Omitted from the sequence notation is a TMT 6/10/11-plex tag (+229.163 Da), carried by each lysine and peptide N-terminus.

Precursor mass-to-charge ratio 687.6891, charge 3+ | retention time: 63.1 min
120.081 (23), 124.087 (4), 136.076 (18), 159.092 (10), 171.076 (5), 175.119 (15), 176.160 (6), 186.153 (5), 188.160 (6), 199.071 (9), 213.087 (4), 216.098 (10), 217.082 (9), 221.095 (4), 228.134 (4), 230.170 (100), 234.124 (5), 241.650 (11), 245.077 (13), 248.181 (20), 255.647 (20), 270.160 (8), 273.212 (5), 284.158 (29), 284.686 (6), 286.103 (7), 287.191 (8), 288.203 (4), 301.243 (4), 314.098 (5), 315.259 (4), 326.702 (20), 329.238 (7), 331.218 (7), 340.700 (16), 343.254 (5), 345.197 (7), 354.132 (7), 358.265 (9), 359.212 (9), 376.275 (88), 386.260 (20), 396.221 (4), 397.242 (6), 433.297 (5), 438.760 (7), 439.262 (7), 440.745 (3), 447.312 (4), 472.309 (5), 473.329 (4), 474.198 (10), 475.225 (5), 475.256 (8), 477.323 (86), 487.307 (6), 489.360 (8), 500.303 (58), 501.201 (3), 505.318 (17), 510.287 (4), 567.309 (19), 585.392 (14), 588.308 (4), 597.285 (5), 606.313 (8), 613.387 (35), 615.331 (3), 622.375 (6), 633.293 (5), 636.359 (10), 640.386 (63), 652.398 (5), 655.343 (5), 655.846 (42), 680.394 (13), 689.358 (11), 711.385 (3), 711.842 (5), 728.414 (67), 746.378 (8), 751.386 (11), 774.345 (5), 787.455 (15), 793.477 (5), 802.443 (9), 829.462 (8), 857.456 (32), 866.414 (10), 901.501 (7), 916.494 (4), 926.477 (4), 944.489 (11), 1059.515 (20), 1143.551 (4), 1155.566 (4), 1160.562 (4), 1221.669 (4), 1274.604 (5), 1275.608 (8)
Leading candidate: GVNIDESDTNFYTK
Estimated confidence: 99%
Mods: only the fixed ones | Monoisotopic mass: 2060.0468 Da | Share of listed intensity explained: 58% | Bonds covered: 13 of 13 | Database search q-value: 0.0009 | Species: Drosophila melanogaster
Peak labels:
F immonium	120.08
Y immonium	136.08
int(ES-H2O)	199.07
int(TN)	216.10
int(ES)	217.08
int(NI)	228.13
tag ion	230.17
int(DE)	245.08
b(1)	287.19
a(2)	358.27
y(1)	376.28
b(2)	386.26
a(3)	472.31
y(2)	477.32
b(3)	500.30
a(4)	585.39
b(4)	613.39
y(3)-H2O	622.38
y(3)	640.39
b(5)-NH3	711.39
b(5)	728.41
y(4)	787.46
a(6)	829.46
b(6)	857.46
y(5)	901.50
a(7)	916.49
b(7)-H2O	926.48
b(7)	944.49
b(8)	1059.52
b(9)	1160.56
b(10)	1274.60
b(10) isotope	1275.61

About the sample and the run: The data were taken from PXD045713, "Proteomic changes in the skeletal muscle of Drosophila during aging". Organism: Drosophila melanogaster. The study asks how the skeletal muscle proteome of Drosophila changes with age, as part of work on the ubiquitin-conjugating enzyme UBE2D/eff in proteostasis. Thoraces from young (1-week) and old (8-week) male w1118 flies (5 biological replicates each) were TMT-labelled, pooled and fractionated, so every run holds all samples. Recorded for this sample: run type: fraction series; strain: w1118; material: thorax (skeletal muscle), male; mixed conditions: age 1 week and 8 weeks; fraction: 11. The digesting enzyme was trypsin. Setup: Orbitrap Fusion, HCD.